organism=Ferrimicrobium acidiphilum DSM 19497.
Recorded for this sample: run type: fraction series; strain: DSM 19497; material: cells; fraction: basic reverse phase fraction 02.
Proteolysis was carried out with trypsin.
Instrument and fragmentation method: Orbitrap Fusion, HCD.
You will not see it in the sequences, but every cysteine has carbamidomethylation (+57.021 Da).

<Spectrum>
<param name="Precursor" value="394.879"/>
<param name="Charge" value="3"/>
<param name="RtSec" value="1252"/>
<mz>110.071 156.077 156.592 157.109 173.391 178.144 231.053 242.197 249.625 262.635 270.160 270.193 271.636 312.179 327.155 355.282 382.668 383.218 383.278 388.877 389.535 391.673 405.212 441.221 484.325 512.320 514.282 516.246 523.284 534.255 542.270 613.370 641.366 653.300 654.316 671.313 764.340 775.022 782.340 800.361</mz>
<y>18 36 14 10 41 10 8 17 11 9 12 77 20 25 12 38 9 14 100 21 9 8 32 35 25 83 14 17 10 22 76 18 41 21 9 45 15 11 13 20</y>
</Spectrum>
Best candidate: RLIEETERH
Conf.: firm
Molecular formula: C49H83N17O17
Calculated mass: 1181.6153 Da
Intensity explained: 78%
Backbone bonds with an ion: 7 of 8
Taxon: Ferrimicrobium acidiphilum
Order not shown by the fragments: R1-L2
Fragment matches: 383.278 -> b3; 512.320 -> b4; 270.193 -> b2; 542.270 -> y4; 671.313 -> y5; 641.366 -> b5; 355.282 -> a3; 156.077 -> y1; 441.221 -> y3; 484.325 -> a4; 312.179 -> y2; 653.300 -> y5-H2O; 388.877 -> precursor-H2O(3+); 800.361 -> y6; 271.636 -> y4(2+); 613.370 -> a5; 110.071 -> immonium H; 242.197 -> a2; 516.246 -> internal ETER; 514.282 -> b8(2+); 156.592 -> y2(2+); 782.340 -> y6-H2O; 327.155 -> y5-H2O(2+); 262.635 -> y4-H2O(2+); 391.673 -> y6-H2O(2+)